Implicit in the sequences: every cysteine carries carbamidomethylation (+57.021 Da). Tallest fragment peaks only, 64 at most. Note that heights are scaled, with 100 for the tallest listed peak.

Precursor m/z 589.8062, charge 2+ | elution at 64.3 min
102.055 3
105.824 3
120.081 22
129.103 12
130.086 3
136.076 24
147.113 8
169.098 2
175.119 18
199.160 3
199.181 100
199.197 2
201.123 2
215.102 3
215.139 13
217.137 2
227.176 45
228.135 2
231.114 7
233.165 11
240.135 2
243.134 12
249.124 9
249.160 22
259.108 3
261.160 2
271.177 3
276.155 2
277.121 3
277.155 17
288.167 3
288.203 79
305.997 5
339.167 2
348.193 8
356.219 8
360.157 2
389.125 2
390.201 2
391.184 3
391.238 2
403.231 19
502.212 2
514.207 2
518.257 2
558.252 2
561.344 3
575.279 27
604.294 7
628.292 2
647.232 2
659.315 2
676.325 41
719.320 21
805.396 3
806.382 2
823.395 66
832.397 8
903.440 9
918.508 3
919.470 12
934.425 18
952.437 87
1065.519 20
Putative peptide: ILEFTGDDLR
Match confidence: 0.99
PTMs: none | Chemical formula: C52H83N13O18 | Calculated monoisotopic mass: 1177.5979 Da | Share of listed intensity explained: 72% | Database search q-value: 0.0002 | Protein: Helicase loader ATPase, dnaI (dnaI, Q181Q5) | Species: Clostridioides difficile | Measured neutral mass: 1177.598 Da | Residues whose order the peaks leave open: none
Assignments:
102.055 3 Imm-E
105.824 3 ?
120.081 22 Imm-F
129.103 12 ?
130.086 3 ?
136.076 24 ?
147.113 8 ?
169.098 2 ?
175.119 18 y1
199.160 3 ?
199.181 100 a2
199.197 2 ?
201.123 2 ?
215.102 3 ?
215.139 13 LE-CO internal
217.137 2 ?
227.176 45 b2
228.135 2 ?
231.114 7 FT-H2O internal
233.165 11 ?
240.135 2 ?
243.134 12 LE internal
249.124 9 FT internal
249.160 22 ?
259.108 3 ?
261.160 2 ?
271.177 3 y2-NH3
276.155 2 ?
277.121 3 ?
277.155 17 ?
288.167 3 ?
288.203 79 y2
305.997 5 ?
339.167 2 ?
348.193 8 ?
356.219 8 b3
360.157 2 ?
389.125 2 ?
390.201 2 LEF internal
391.184 3 ?
391.238 2 ?
403.231 19 y3
502.212 2 ?
514.207 2 ?
518.257 2 y4
558.252 2 y5-NH3
561.344 3 ?
575.279 27 y5
604.294 7 ?
628.292 2 ?
647.232 2 ?
659.315 2 ?
676.325 41 y6
719.320 21 ?
805.396 3 ?
806.382 2 ?
823.395 66 y7
832.397 8 ?
903.440 9 ?
918.508 3 ?
919.470 12 ?
934.425 18 y8-H2O
952.437 87 y8
1065.519 20 y9

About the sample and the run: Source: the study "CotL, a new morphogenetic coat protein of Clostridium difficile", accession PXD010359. The sample derives from Clostridioides difficile 630. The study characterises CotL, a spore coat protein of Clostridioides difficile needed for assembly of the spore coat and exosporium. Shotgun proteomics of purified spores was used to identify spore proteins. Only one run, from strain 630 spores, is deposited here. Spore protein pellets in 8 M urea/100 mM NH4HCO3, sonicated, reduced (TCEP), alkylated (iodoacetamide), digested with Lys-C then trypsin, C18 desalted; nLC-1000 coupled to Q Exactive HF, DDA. Digestion was done with trypsin. The peptide ions were fragmented by HCD; the mass spectrometer was Q Exactive HF.